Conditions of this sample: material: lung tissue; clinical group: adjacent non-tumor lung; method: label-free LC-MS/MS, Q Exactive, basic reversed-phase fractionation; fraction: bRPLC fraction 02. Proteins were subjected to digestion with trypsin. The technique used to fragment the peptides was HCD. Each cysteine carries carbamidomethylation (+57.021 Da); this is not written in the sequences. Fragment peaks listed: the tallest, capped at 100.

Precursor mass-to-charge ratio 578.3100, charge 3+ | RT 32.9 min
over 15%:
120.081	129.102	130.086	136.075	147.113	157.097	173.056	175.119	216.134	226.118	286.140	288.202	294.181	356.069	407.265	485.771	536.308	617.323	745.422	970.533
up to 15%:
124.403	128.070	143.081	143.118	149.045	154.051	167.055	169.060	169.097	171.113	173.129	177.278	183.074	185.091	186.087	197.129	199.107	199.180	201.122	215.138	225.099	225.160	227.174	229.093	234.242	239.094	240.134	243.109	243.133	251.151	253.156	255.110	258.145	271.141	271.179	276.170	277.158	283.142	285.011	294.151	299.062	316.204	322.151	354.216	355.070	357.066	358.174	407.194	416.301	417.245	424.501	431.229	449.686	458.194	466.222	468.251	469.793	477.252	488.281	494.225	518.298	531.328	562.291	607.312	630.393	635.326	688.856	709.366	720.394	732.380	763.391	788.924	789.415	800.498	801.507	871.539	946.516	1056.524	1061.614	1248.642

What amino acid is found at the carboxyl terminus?
Arginine, R.

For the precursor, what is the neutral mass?
Neutral mass: 1731.908 Da; formula: (m/z − 1.00728) × 3.

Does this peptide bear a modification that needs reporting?
Yes, this peptide has carbamylation on the N-terminus.

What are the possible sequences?
* [Carbamyl]-LLSKYDPQKEAELR	99%

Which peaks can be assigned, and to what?
175.119	y1 +R
288.202	y2 +L
417.245	y3 +E
488.281	y4 +A
617.323	y5 +E
745.422	y6 +K
970.533	y8 +PQ
485.771	y8²⁺
1248.642	y10 +YD
688.856	y11²⁺ +K
732.380	y12²⁺ +S
788.924	y13²⁺ +L
157.097	b1 +[Carbamyl]-L
763.391	b6
271.179	y2-NH3
477.252	y8-NH3²⁺
129.102	a1
354.216	int PQK
407.194	int KYD
494.225	int SKYD
136.075	imm Y

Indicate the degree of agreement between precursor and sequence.
Taking 578.3125 as the calculated m/z, the error equals -4.3 ppm.

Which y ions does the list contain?
y1, y2, y3, y4, y5, y6, y8, y10, y11, y12 and y13.